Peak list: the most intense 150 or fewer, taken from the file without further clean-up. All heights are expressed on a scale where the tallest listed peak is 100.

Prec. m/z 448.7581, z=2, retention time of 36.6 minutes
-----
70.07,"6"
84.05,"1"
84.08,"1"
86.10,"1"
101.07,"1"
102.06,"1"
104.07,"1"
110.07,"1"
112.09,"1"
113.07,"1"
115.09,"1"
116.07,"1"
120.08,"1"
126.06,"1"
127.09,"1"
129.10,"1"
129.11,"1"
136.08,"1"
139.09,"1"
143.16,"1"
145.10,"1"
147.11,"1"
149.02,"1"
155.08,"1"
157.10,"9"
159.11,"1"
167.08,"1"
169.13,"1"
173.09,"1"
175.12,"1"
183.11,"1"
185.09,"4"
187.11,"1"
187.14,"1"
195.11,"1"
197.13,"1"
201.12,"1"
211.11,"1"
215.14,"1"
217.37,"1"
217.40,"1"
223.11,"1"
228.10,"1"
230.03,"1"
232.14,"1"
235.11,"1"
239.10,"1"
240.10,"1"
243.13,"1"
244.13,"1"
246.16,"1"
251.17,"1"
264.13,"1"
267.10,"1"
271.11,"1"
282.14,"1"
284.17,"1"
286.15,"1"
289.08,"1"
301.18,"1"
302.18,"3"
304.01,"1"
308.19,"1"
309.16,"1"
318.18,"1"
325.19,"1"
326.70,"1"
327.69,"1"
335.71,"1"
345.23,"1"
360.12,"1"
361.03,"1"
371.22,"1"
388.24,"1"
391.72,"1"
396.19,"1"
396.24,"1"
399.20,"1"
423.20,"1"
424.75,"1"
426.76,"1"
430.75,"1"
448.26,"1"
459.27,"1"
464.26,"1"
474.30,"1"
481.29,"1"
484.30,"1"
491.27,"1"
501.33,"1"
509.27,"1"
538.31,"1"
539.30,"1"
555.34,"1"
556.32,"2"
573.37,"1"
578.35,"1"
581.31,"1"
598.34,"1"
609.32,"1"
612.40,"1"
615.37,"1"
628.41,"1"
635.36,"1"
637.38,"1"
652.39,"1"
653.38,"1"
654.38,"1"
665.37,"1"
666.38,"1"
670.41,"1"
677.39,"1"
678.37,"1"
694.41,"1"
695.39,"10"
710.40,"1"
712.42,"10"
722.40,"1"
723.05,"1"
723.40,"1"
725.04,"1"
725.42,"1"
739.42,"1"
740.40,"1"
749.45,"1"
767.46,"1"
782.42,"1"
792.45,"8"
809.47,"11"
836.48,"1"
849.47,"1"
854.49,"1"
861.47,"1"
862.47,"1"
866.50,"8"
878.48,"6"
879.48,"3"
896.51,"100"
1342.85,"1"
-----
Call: SPPNLRGR
Est. probability: 90%
PTMs: none; Chemical formula: C37H65N15O11; Monoisotopic mass: 895.4988 Da; Error: +3.2 ppm; Backbone bonds with an ion: 7 of 7; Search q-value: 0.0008; Protein match: Proton myo-inositol cotransporter (SLC2A13, Q96QE2); Organism: Homo sapiens; Precursor neutral mass: 895.502 Da
Fragment matches: Imm-P = 70.07, Imm-L/I = 86.10, Imm-R-NH3 = 112.09, Imm-R = 129.11, a2 = 157.10, b2-H2O = 167.08, y1 = 175.12, b2 = 185.09, y2 = 232.14, y4++ = 251.17, b3-H2O = 264.13, b3 = 282.14, y5++ = 308.19, internal PPN = 309.16, internal PNL = 325.19, y3-NH3 = 371.22, y3 = 388.24, b4 = 396.19, internal PNLR = 481.29, y4-NH3 = 484.30, b5-H2O = 491.27, y4 = 501.33, b5 = 509.27, internal PNLRG = 538.31, y5-NH3 = 598.34, y5 = 615.37, internal PPNLRG = 635.36, a6 = 637.38, b6 = 665.37, b6 iso1 = 666.38, y6-NH3 = 695.39, y6 = 712.42, b7 = 722.40, b7 iso1 = 723.40, y7-NH3 = 792.45, y7 = 809.47, precursor = 896.51

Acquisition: The sample comes from Homo sapiens. The sample: extract: MHC class I immunoprecipitated peptides. The peptides were not produced by a protease digestion step. Source instrument: orbitrap.